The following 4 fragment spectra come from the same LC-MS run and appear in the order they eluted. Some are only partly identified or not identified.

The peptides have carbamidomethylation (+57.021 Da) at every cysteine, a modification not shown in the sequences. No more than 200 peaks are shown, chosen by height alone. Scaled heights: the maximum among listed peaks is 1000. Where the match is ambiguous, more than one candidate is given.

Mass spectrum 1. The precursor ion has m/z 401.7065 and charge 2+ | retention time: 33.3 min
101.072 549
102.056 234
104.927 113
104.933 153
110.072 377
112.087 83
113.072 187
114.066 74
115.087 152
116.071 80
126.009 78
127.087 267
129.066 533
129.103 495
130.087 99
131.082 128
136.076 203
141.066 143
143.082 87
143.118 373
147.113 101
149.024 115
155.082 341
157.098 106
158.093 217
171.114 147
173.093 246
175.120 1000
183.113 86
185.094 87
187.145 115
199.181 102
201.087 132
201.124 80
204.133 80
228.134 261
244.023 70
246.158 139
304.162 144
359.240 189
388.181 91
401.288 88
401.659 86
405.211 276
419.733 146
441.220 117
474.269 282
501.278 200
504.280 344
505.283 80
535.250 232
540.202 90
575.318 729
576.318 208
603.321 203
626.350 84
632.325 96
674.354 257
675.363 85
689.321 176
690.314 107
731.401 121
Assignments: 175.120 (y1+ +R); 246.158 (y2+ +A); 359.240 (y3+ +I); 474.269 (y4+ +D); 603.321 (y5+ +E); 674.354 (y6+ +A); 129.066 (b2+ +GA); 158.093 (y1-NH3+); 101.072 (a2+); 102.056 (imm(E)); 112.087 (imm(R-NH3)); 675.363 (y6+ 13C)
Possible peptides: {"GAAEDIAR": 0.95}
Monoisotopic mass: 801.3981 Da
Mass error: +0.5 ppm
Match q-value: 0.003
Protein's organism: Bordetella bronchiseptica

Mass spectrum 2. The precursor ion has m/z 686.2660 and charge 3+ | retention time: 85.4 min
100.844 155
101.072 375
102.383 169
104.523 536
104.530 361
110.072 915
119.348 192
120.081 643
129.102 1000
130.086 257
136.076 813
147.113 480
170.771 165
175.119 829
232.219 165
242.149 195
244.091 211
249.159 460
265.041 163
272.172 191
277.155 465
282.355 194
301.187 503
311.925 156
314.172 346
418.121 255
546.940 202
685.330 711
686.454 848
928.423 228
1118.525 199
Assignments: none made
Possible peptides: no confident match

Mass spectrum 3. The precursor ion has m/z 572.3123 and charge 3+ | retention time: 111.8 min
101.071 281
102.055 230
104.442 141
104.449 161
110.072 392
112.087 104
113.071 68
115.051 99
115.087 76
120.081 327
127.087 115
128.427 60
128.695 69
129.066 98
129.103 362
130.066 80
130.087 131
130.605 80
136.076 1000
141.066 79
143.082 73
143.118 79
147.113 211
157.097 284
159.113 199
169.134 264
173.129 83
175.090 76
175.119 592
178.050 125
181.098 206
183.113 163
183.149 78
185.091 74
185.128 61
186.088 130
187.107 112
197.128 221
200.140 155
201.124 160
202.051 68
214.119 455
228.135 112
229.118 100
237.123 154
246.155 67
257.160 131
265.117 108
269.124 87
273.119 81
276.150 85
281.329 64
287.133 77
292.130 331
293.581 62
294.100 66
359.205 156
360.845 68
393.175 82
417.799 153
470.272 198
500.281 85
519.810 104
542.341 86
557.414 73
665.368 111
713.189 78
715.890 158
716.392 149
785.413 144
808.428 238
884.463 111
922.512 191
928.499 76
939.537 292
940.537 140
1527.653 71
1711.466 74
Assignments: none made
Possible peptides: unknown

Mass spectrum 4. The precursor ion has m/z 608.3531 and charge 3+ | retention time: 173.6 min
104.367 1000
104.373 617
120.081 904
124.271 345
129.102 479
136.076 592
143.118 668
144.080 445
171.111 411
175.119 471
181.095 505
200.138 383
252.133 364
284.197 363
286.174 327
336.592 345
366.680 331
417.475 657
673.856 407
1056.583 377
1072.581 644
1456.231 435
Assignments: none made
Possible peptides: unidentified

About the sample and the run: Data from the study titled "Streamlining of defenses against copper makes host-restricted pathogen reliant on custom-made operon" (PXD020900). Species sampled: Bordetella bronchiseptica. Conditions of this sample: material: cells; medium: Stainer-Scholte medium. Peptides were produced with trypsin as the protease. The instrument was Q Exactive.